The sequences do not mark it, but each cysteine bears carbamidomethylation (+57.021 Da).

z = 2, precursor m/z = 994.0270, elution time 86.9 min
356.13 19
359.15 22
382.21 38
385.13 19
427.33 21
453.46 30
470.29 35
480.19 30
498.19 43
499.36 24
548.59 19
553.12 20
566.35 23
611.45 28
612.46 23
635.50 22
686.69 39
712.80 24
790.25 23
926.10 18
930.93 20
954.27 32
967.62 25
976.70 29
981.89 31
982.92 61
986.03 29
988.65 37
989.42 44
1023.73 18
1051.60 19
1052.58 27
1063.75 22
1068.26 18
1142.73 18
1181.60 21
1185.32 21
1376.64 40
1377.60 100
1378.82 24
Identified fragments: 1051.60 -> y(9)+, 1376.64 -> y(12)+, 427.33 -> b(6)+, 498.19 -> b(7)+, 611.45 -> b(8)+, 480.19 -> b(7)-H2O+, 470.29 -> a(7)+
Suggested sequence: ALAGGGALPDIGLYCLNGVR (low)
Precursor neutral mass: 1986.039 Da

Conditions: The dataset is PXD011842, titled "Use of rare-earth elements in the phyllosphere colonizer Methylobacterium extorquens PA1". The sample originates from Methylorubrum extorquens PA1. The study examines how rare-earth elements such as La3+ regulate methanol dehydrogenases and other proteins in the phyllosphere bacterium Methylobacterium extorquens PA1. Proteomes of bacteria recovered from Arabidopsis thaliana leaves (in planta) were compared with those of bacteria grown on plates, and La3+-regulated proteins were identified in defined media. Sample conditions: strain: PA1; material: bacterial cells; setting: in planta (Arabidopsis thaliana phyllosphere). The protease used was trypsin. The spectra come from Orbitrap Fusion, and fragmentation was by HCD. Fragment m/z values are accurate only to about 0.5.